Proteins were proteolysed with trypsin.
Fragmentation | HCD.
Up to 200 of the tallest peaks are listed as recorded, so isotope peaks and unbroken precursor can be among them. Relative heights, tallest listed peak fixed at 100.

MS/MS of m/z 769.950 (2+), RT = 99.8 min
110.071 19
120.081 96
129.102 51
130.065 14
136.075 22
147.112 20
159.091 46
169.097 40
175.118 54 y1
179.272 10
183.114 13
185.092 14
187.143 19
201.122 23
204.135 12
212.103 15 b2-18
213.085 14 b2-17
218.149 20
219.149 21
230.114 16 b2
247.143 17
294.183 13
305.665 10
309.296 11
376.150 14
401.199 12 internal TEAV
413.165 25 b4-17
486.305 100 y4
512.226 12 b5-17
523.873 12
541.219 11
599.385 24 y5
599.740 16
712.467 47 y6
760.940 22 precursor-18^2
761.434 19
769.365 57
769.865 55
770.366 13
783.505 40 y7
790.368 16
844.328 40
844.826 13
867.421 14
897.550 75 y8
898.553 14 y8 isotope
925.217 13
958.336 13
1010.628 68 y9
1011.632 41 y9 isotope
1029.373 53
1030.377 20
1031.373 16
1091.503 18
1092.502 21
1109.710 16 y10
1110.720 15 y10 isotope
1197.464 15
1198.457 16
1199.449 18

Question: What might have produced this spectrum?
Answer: QTEAVLNALLPTLR
Confidence: 99%
Could also be: none close

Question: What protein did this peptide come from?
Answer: Kinesin-like protein KIF18A (KIF18A, Q8NI77), residues 568 to 581.